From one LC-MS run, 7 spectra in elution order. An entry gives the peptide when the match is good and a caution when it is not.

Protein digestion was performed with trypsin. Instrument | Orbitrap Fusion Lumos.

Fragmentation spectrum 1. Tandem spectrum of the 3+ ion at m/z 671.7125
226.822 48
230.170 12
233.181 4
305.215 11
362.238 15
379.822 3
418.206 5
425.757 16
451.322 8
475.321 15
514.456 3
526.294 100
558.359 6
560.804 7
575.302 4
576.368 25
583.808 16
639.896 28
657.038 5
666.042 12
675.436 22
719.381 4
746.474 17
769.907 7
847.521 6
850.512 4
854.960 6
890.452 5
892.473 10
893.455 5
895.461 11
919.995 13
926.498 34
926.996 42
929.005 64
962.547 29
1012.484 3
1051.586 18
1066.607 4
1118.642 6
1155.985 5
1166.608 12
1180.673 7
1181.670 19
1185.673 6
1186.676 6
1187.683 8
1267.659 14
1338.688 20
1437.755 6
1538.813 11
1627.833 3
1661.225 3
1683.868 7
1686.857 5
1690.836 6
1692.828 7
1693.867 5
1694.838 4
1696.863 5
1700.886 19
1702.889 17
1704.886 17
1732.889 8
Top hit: [TMTpro]-GITVATN[Deamidated]SNK[TMTpro]NER (0.99)
Species: Bdellovibrio bacteriovorus
Identified fragments:
226.822 48 unknown
230.170 12 unknown
233.181 4 unknown
305.215 11 whole tag
362.238 15 b1
379.822 3 unknown
418.206 5 y3
425.757 16 y4^2
451.322 8 unknown
475.321 15 b2
514.456 3 unknown
526.294 100 y6^2
558.359 6 b3-18
560.804 7 unknown
575.302 4 y7-17^2
576.368 25 b3
583.808 16 y7^2
639.896 28 unknown
657.038 5 unknown
666.042 12 precursor-17^3
675.436 22 b4
719.381 4 y10^2
746.474 17 b5
769.907 7 y11^2
847.521 6 b6
850.512 4 y4
854.960 6 unknown
890.452 5 unknown
892.473 10 unknown
893.455 5 unknown
895.461 11 unknown
919.995 13 unknown
926.498 34 unknown
926.996 42 unknown
929.005 64 unknown
962.547 29 b7
1012.484 3 unknown
1051.586 18 y6
1066.607 4 unknown
1118.642 6 unknown
1155.985 5 unknown
1166.608 12 y7
1180.673 7 unknown
1181.670 19 unknown
1185.673 6 unknown
1186.676 6 unknown
1187.683 8 unknown
1267.659 14 y8
1338.688 20 y9
1437.755 6 y10
1538.813 11 y11
1627.833 3 unknown
1661.225 3 unknown
1683.868 7 unknown
1686.857 5 unknown
1690.836 6 unknown
1692.828 7 unknown
1693.867 5 unknown
1694.838 4 unknown
1696.863 5 unknown
1700.886 19 unknown
1702.889 17 unknown
1704.886 17 unknown
1732.889 8 unknown

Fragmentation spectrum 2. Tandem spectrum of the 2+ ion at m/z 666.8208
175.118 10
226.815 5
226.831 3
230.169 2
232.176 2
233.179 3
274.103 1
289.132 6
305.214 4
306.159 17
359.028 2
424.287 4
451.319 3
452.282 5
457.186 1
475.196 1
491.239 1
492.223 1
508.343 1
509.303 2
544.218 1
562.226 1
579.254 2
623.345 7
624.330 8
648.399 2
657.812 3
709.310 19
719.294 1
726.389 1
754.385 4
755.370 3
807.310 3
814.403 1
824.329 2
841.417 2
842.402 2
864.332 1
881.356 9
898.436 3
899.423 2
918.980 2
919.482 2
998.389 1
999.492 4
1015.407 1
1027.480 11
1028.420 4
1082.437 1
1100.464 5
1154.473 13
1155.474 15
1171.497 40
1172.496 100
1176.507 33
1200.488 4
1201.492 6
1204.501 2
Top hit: [TMTpro]-FGNMSGQ[Deamidated]MR (0.95)
Identified fragments:
175.118 10 y1
226.815 5 unknown
226.831 3 unknown
230.169 2 unknown
232.176 2 unknown
233.179 3 unknown
274.103 1 int SGQ[Deamidated]
289.132 6 y2-17
305.214 4 whole tag
306.159 17 y2
359.028 2 unknown
424.287 4 a1
451.319 3 unknown
452.282 5 b1
457.186 1 unknown
475.196 1 y4-17
491.239 1 unknown
492.223 1 y4
508.343 1 unknown
509.303 2 b2
544.218 1 unknown
562.226 1 y5-17
579.254 2 y5
623.345 7 b3
624.330 8 unknown
648.399 2 unknown
657.812 3 precursor-18^2
709.310 19 unknown
719.294 1 unknown
726.389 1 a4
754.385 4 b4
755.370 3 unknown
807.310 3 y7-17
814.403 1 unknown
824.329 2 y7
841.417 2 b5
842.402 2 unknown
864.332 1 y8-17
881.356 9 y8
898.436 3 b6
899.423 2 unknown
918.980 2 unknown
919.482 2 unknown
998.389 1 unknown
999.492 4 a7
1015.407 1 unknown
1027.480 11 b7
1028.420 4 unknown
1082.437 1 unknown
1100.464 5 unknown
1154.473 13 unknown
1155.474 15 unknown
1171.497 40 unknown
1172.496 100 unknown
1176.507 33 unknown
1200.488 4 unknown
1201.492 6 unknown
1204.501 2 unknown

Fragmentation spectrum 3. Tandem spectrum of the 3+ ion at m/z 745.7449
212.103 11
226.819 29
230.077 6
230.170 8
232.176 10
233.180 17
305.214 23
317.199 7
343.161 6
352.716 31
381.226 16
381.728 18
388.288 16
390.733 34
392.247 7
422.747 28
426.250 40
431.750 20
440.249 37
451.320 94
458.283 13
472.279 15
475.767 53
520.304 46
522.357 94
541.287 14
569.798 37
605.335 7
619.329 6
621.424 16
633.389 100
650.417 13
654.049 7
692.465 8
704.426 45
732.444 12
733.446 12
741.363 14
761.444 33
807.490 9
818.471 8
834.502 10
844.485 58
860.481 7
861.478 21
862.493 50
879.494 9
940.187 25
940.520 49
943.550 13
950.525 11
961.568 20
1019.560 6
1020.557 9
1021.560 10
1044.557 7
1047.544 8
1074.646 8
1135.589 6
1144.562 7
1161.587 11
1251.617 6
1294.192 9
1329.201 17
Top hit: [TMTpro]-SGALAGTVLNDAN[Ammonia-loss]NQAK[TMTpro] (0.35); [TMTpro]-SGALAGTVLNDANN[Ammonia-loss]QAK[TMTpro] (0.35)
Identified fragments under the best match:
212.103 11 unknown
226.819 29 unknown
230.077 6 int ND
230.170 8 unknown
232.176 10 unknown
233.180 17 unknown
305.214 23 whole tag
317.199 7 y3-17^2
343.161 6 int LND
352.716 31 unknown
381.226 16 unknown
381.728 18 unknown
388.288 16 unknown
390.733 34 unknown
392.247 7 b1
422.747 28 unknown
426.250 40 unknown
431.750 20 unknown
440.249 37 unknown
451.320 94 y1
458.283 13 unknown
472.279 15 unknown
475.767 53 unknown
520.304 46 b3
522.357 94 y2
541.287 14 unknown
569.798 37 unknown
605.335 7 unknown
619.329 6 unknown
621.424 16 unknown
633.389 100 b4
650.417 13 y3
654.049 7 unknown
692.465 8 unknown
704.426 45 b5
732.444 12 unknown
733.446 12 unknown
741.363 14 unknown
761.444 33 b6
807.490 9 unknown
818.471 8 unknown
834.502 10 a7
844.485 58 b7-18
860.481 7 unknown
861.478 21 y5
862.493 50 b7
879.494 9 unknown
940.187 25 unknown
940.520 49 unknown
943.550 13 b8-18
950.525 11 unknown
961.568 20 b8
1019.560 6 unknown
1020.557 9 unknown
1021.560 10 unknown
1044.557 7 unknown
1047.544 8 y7
1074.646 8 b9
1135.589 6 unknown
1144.562 7 y8-17
1161.587 11 y8
1251.617 6 unknown
1294.192 9 unknown
1329.201 17 unknown

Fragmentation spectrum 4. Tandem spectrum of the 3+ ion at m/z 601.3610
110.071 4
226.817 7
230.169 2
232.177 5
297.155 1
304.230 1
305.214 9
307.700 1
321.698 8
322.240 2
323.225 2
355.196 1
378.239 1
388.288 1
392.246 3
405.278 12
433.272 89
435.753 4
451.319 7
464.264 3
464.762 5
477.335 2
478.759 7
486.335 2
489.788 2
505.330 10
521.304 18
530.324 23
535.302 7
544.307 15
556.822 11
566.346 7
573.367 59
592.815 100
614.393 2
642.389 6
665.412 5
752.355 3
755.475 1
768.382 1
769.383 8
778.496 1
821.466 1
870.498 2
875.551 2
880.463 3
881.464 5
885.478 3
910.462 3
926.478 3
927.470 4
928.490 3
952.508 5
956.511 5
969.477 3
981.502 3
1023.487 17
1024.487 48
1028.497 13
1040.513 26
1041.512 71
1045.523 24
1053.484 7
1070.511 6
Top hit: [TMTpro]-SLHLN[Deamidated]GPIVDK[TMTpro] (0.85)
Identified fragments:
110.071 4 immonium H
226.817 7 unknown
230.169 2 unknown
232.177 5 unknown
297.155 1 unknown
304.230 1 unknown
305.214 9 whole tag
307.700 1 unknown
321.698 8 b3^2
322.240 2 unknown
323.225 2 unknown
355.196 1 unknown
378.239 1 b4^2
388.288 1 unknown
392.246 3 b1
405.278 12 unknown
433.272 89 unknown
435.753 4 b5^2
451.319 7 y1
464.264 3 b6^2
464.762 5 unknown
477.335 2 a2
478.759 7 unknown
486.335 2 unknown
489.788 2 unknown
505.330 10 b2
521.304 18 unknown
530.324 23 unknown
535.302 7 unknown
544.307 15 unknown
556.822 11 unknown
566.346 7 y2
573.367 59 unknown
592.815 100 unknown
614.393 2 a3
642.389 6 b3
665.412 5 y3
752.355 3 unknown
755.475 1 b4
768.382 1 unknown
769.383 8 unknown
778.496 1 y4
821.466 1 unknown
870.498 2 b5
875.551 2 y5
880.463 3 unknown
881.464 5 unknown
885.478 3 unknown
910.462 3 unknown
926.478 3 unknown
927.470 4 unknown
928.490 3 unknown
952.508 5 unknown
956.511 5 unknown
969.477 3 unknown
981.502 3 unknown
1023.487 17 unknown
1024.487 48 unknown
1028.497 13 unknown
1040.513 26 unknown
1041.512 71 unknown
1045.523 24 unknown
1053.484 7 unknown
1070.511 6 unknown

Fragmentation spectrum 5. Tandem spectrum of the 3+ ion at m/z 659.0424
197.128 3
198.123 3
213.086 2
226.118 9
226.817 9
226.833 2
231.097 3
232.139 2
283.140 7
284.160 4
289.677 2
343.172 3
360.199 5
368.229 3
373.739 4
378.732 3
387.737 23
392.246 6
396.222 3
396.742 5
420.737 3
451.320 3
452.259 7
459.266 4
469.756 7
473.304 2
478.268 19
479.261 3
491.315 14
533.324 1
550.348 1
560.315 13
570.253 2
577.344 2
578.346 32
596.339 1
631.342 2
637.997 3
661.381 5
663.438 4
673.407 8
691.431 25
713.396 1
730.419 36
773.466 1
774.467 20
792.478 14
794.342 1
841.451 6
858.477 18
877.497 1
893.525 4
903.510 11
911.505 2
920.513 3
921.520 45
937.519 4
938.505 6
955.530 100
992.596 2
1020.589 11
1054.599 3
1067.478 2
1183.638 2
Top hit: [TMTpro]-SVSLTEVPQGLTVQGR (0.99)
Species: Bdellovibrio bacteriovorus
Identified fragments:
197.128 3 int VP
198.123 3 int PQ-28
213.086 2 int TE-18
226.118 9 int PQ
226.817 9 unknown
226.833 2 unknown
231.097 3 int TE
232.139 2 y2
283.140 7 int PQG
284.160 4 unknown
289.677 2 unknown
343.172 3 y3-17
360.199 5 y3
368.229 3 unknown
373.739 4 unknown
378.732 3 unknown
387.737 23 unknown
392.246 6 b1
396.222 3 int PQGL
396.742 5 unknown
420.737 3 y8-18^2
451.320 3 unknown
452.259 7 unknown
459.266 4 y4
469.756 7 y9-17^2
473.304 2 b2-18
478.268 19 y9^2
479.261 3 unknown
491.315 14 b2
533.324 1 unknown
550.348 1 a3
560.315 13 y5
570.253 2 unknown
577.344 2 unknown
578.346 32 b3
596.339 1 int PQGLTV
631.342 2 unknown
637.997 3 unknown
661.381 5 unknown
663.438 4 a4
673.407 8 unknown
691.431 25 b4
713.396 1 y7-17
730.419 36 y7
773.466 1 unknown
774.467 20 b5-18
792.478 14 b5
794.342 1 unknown
841.451 6 y8-17
858.477 18 y8
877.497 1 unknown
893.525 4 a6
903.510 11 b6-18
911.505 2 unknown
920.513 3 unknown
921.520 45 b6
937.519 4 y9-18
938.505 6 y9-17
955.530 100 y9
992.596 2 a7
1020.589 11 b7
1054.599 3 y10
1067.478 2 unknown
1183.638 2 y11

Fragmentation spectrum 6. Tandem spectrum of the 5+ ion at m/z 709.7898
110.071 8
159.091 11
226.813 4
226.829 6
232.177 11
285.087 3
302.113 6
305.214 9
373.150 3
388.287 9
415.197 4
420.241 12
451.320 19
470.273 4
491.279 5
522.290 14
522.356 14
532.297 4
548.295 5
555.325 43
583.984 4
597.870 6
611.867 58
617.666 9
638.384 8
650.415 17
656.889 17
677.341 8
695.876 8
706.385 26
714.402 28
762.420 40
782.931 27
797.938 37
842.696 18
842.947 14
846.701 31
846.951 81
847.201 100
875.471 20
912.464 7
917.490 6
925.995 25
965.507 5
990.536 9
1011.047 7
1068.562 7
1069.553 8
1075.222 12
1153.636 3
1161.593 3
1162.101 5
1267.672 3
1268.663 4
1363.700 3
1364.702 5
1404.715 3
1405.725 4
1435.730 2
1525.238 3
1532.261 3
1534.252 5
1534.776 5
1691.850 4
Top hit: [TMTpro]-DAGEK[TMTpro]LWDAVTGQHDK[TMTpro]DDQAK[TMTpro] at M+1 (0.99)
Identified fragments:
110.071 8 immonium H
159.091 11 immonium W
226.813 4 unknown
226.829 6 unknown
232.177 11 unknown
285.087 3 unknown
302.113 6 int WD
305.214 9 whole tag
373.150 3 int WDA
388.287 9 unknown
415.197 4 int LWD
420.241 12 b1
451.320 19 y1
470.273 4 unknown
491.279 5 b2
522.290 14 y8^3
522.356 14 y2
532.297 4 unknown
548.295 5 b3
555.325 43 b5^2
583.984 4 y10^3
597.870 6 unknown
611.867 58 b6^2
617.666 9 y11^3
638.384 8 unknown
650.415 17 y3
656.889 17 y6^2
677.341 8 b4
695.876 8 unknown
706.385 26 b14^3
714.402 28 y7^2
762.420 40 b8^2
782.931 27 y8^2
797.938 37 b9^2
842.696 18 unknown
842.947 14 unknown
846.701 31 unknown
846.951 81 unknown
847.201 100 unknown
875.471 20 y10^2
912.464 7 unknown
917.490 6 unknown
925.995 25 y11^2
965.507 5 b18^3
990.536 9 b13^2
1011.047 7 y13^2
1068.562 7 y14^2
1069.553 8 unknown
1075.222 12 unknown
1153.636 3 unknown
1161.593 3 y15^2
1162.101 5 y15^2 isotope
1267.672 3 unknown
1268.663 4 unknown
1363.700 3 unknown
1364.702 5 unknown
1404.715 3 unknown
1405.725 4 unknown
1435.730 2 unknown
1525.238 3 unknown
1532.261 3 unknown
1534.252 5 unknown
1534.776 5 unknown
1691.850 4 unknown

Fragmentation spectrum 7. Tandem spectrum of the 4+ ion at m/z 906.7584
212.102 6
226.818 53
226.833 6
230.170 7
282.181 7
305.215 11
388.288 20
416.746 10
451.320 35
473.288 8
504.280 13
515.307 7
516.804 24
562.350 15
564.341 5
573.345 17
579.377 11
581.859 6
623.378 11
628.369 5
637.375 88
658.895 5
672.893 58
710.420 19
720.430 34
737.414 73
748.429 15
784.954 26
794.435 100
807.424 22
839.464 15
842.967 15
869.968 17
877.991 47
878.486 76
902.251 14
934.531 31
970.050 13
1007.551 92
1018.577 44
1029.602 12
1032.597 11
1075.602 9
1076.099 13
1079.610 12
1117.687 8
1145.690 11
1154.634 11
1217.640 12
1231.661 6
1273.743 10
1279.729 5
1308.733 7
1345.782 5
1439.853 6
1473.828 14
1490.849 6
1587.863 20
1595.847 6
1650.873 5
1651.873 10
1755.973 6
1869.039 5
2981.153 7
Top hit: [TMTpro]-RLEEISIQAENPAIWEK[TMTpro]PAEMQK[TMTpro] at M+1 (0.99)
Species: Bdellovibrio bacteriovorus
Identified fragments:
212.102 6 int NP
226.818 53 unknown
226.833 6 unknown
230.170 7 unknown
282.181 7 int PAI
305.215 11 whole tag
388.288 20 unknown
416.746 10 b4^2
451.320 35 y1
473.288 8 b5^2
504.280 13 y6^2
515.307 7 unknown
516.804 24 b6^2
562.350 15 y2-17
564.341 5 b7-18^2
573.345 17 b7^2
579.377 11 y2
581.859 6 unknown
623.378 11 unknown
628.369 5 b8-18^2
637.375 88 b8^2
658.895 5 unknown
672.893 58 b9^2
710.420 19 y3
720.430 34 y7^2
737.414 73 b10^2
748.429 15 int WEK[TMTpro]
784.954 26 y8^2
794.435 100 b11^2
807.424 22 unknown
839.464 15 y4
842.967 15 b12^2
869.968 17 b13-17^2
877.991 47 y9^2
878.486 76 b13^2
902.251 14 precursor-17^4
934.531 31 y10^2
970.050 13 y11^2
1007.551 92 y6
1018.577 44 y12^2
1029.602 12 int PAIWEK[TMTpro]
1032.597 11 b6
1075.602 9 y13^2
1076.099 13 y13^2 isotope
1079.610 12 unknown
1117.687 8 a7
1145.690 11 b7
1154.634 11 unknown
1217.640 12 unknown
1231.661 6 unknown
1273.743 10 b8
1279.729 5 unknown
1308.733 7 b17^2
1345.782 5 unknown
1439.853 6 y7
1473.828 14 b10
1490.849 6 unknown
1587.863 20 b11
1595.847 6 unknown
1650.873 5 unknown
1651.873 10 unknown
1755.973 6 unknown
1869.039 5 b14
2981.153 7 unknown